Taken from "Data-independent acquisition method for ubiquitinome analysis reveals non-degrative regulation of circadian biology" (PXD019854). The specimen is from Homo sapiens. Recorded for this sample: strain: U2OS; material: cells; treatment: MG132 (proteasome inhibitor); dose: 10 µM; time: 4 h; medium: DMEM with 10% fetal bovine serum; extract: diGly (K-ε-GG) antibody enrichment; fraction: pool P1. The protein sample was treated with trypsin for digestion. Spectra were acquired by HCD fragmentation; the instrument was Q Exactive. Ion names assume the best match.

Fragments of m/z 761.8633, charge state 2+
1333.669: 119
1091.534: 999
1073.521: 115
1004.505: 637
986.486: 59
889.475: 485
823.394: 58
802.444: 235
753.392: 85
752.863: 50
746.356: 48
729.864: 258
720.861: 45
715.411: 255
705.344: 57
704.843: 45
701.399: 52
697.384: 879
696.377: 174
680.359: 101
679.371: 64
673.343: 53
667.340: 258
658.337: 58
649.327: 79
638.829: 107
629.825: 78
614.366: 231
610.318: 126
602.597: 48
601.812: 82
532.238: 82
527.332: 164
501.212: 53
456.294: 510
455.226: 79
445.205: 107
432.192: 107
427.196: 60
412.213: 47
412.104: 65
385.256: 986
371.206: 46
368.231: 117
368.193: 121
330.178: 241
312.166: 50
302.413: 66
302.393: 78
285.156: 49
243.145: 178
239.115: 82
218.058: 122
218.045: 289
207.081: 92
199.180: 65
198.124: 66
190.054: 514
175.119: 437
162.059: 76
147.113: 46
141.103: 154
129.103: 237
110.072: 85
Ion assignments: 175.119: y1 +R, 385.256: y3 +PL, 456.294: y4 +A, 527.332: y5 +A, 614.366: y6 +S, 715.411: y7 +T, 802.444: y8 +S, 889.475: y9 +S, 1004.505: y10 +D, 1091.534: y11 +S, 1333.669: y12 +K[GG], 667.340: y12^2, 190.054: b1 +[Acetyl]-M[Oxidation], 432.192: b2 +K[GG], 368.231: y3-17, 986.486: y10-18, 1073.521: y11-18, 658.337: y12-18^2, 368.193: b2-64, 455.226: b3-64, 501.212: b3-18, 162.059: a1, 729.864: precursor-64^2, 752.863: precursor-18^2, 312.166: internal K[GG]S-18, 330.178: internal K[GG]S, 427.196: internal K[GG]SD-18, 445.205: internal K[GG]SD, 532.238: internal K[GG]SDS
Proposed peptides:
#1 [Acetyl]-M[Oxidation]K[GG]SDSSTSAAPLR (99%)
Modifications: acetylation on the N-terminus, oxidation on M1 and a diglycine remnant of ubiquitin on K2
Elemental formula: C60H103N19O25S
Monoisotopic mass: 1521.7093 Da
Backbone bonds with an ion: 11 of 12
Species: Homo sapiens
Stretches of unproven order: P11-L12